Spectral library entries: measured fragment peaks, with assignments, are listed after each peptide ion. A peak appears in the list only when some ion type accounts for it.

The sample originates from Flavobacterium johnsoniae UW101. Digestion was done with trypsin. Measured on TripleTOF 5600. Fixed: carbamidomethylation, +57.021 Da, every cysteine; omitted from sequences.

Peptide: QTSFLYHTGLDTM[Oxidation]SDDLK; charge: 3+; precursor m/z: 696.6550
1) 120.084 ... 48 "Imm-F"
2) 136.079 ... 28 "Imm-Y"
3) 147.117 ... 20 "y1"
4) 260.200 ... 59 "y2"
5) 318.094 ... 20 "int(SDD)"
6) 446.197 ... 18 "b4-H2O"
7) 447.198 ... 23 "b4-NH3"
8) 490.250 ... 23 "y4"
9) 559.296 ... 79 "b5-H2O"
10) 577.294 ... 32 "b5"
11) 690.660 ... 100 "precursor-H2O^3"
12) 722.354 ... 44 "b6-H2O"
13) 724.328 ... 19 "y6"
14) 756.341 ... 36 "b13^2"
15) 825.372 ... 28 "y7"
16) 859.430 ... 27 "b7-H2O"
17) 876.404 ... 39 "y8-CH4SO"
18) 886.424 ... 32 "y15^2"
19) 905.878 ... 30 "b16-H2O^2"
20) 929.941 ... 31 "y16^2"
21) 940.388 ... 31 "y8"
22) 1018.477 ... 39 "b9-NH3"
23) 1046.503 ... 20 "y10-CH4SO"
24) 1110.502 ... 71 "y10"
25) 1147.551 ... 50 "y11-CH4SO"
26) 1211.557 ... 84 "y11"
27) 1624.768 ... 44 "y14"
ID confidence: 0.99